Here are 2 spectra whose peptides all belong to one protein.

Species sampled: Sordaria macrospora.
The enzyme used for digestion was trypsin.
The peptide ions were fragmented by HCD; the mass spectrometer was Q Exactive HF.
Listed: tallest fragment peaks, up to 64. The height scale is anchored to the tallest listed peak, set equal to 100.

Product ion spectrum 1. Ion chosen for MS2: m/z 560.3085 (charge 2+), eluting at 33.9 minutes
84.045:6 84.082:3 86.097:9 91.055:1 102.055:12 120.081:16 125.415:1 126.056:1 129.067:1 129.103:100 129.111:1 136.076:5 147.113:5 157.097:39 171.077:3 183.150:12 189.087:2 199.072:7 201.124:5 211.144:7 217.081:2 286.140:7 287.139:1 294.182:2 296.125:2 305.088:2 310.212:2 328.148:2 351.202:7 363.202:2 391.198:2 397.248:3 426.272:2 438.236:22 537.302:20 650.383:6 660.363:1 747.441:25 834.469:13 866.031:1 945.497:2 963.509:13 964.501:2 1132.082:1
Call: GVESPIVSGFK
P(correct): 0.99
Runners-up: nothing close
What each peak is: y1+ at 147.11; y2+ at 294.18; y3+ at 351.20; y4+ at 438.24; y5+ at 537.30; y6+ at 650.38; y7+ at 747.44; y8+ at 834.47; y9+ at 963.51; b2+ at 157.10; b3+ at 286.14; y9-H2O+ at 945.50; a2+ at 129.10; int(PI-CO) at 183.15; int(ES-CO) at 189.09; int(ES-H2O) at 199.07; int(PI) at 211.14; int(ES) at 217.08; int(PIV) at 310.21; int(VSGF) at 391.20; int(SPIV) at 397.25; Imm-E-H2O at 84.05; Imm-K-NH3 at 84.08; Imm-L/I at 86.10; Imm-E at 102.06; Imm-F at 120.08

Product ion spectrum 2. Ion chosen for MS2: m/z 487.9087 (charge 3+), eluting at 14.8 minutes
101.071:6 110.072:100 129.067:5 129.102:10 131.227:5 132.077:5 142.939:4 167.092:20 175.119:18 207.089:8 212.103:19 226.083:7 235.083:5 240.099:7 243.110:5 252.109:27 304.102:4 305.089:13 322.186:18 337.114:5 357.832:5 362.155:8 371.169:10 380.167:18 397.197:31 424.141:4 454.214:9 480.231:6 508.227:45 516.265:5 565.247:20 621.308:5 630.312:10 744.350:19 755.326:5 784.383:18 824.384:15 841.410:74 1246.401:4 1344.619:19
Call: HNQQIPNNH[Carbamidomethyl]FR
P(correct): 0.90
Runners-up: nothing close
What each peak is: y1+ at 175.12; y2+ at 322.19; y3+ at 516.27; y4+ at 630.31; y5+ at 744.35; y6+ at 841.41; b2+ at 252.11; b3+ at 380.17; b4+ at 508.23; b5+ at 621.31; y6-NH3+ at 824.38; b2-NH3+ at 235.08; b3-H2O+ at 362.16; a4+ at 480.23; int(PN) at 212.10; int(NQ) at 243.11; int(NQQ) at 371.17; Imm-Q at 101.07; Imm-H at 110.07

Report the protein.
60S ribosomal protein L13 (SMACR_12601, A0A8S8ZXY5).

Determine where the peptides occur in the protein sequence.
HNQQIPNNHFR (5-15), GVESPIVSGFK (156-166).

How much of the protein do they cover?
covered=22; length=214 residues; coverage=10%